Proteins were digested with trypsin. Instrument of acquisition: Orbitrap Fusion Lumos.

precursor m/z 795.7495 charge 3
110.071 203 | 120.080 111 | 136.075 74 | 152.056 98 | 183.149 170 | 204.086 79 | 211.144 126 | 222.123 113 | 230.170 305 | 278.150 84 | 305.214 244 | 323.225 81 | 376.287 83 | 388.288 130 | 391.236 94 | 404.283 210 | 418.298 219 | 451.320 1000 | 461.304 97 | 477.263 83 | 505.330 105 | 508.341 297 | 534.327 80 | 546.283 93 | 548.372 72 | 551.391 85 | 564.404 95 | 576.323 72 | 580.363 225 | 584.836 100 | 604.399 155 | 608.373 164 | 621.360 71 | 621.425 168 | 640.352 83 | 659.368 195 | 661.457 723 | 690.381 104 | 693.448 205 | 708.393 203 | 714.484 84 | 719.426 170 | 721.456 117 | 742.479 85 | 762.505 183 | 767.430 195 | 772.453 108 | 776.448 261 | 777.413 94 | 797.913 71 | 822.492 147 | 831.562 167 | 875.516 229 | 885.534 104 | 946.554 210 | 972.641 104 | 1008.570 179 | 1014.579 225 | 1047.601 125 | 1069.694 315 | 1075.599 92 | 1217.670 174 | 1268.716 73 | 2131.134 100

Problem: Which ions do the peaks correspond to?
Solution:
mz,ion
451.320,y1
580.363,y2
693.448,y3
822.492,y4
1008.570,y5
477.263,b2
546.283,b3-H3PO4
659.368,b4-H3PO4
772.453,b5-H3PO4
885.534,b6-H3PO4
1014.579,b7-H3PO4
576.323,b8-H3PO4++
640.352,b9-H3PO4++
797.913,b11-H3PO4++
110.071,Imm-H
305.214,whole tag

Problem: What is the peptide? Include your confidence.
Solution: (tmtpro)-GDS(ph)LILEHQWELEK(tmtpro)
Estimated confidence: confident, 99%

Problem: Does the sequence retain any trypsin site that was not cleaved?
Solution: There are none.

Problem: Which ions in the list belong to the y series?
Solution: y1, y2, y3, y4 and y5.

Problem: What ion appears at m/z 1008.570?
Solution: Assignment for m/z 1008.570: y5, i.e. the last 5 residues (WELEK), charge 1+.